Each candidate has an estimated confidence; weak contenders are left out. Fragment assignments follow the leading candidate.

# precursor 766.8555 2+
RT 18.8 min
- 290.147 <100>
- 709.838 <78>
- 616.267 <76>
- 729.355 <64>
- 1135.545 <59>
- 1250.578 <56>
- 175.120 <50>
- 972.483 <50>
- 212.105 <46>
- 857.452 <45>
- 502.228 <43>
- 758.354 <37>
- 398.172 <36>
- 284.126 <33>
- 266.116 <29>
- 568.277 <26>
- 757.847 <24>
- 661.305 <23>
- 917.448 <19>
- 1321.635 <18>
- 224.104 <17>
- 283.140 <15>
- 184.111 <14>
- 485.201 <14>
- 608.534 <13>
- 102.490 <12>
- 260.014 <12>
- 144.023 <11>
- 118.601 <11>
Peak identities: {"175.120": "y1", "290.147": "y2", "502.228": "y4", "616.267": "y5", "729.355": "y6", "857.452": "y7", "972.483": "y8", "1135.545": "y9", "568.277": "y9^2+", "1250.578": "y10", "1321.635": "y11", "661.305": "y11^2+", "709.838": "y12^2+", "212.105": "b2", "283.140": "b3", "398.172": "b4", "917.448": "b8", "485.201": "y4-NH3", "266.116": "b3-NH3", "184.111": "a2", "757.847": "parent-H2O^2+", "758.354": "parent-NH3^2+", "284.126": "int. PAD"}
Candidates:
* NPADYDKINPDDR (0.99)
Modifications: none; Formula: C64H97N19O25; Precursor mass error: +4.0 ppm; Intensity explained: 93%; Backbone bonds with an ion: 11 of 12; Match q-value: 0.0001; Protein match: Aconitate hydratase, mitochondrial (ACO1, P19414); Taxon: Saccharomyces cerevisiae; Order not shown by the fragments: P10-D11

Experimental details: The sample was prepared from Saccharomyces cerevisiae. Proteolysis: trypsin. Fragmentation used: HCD.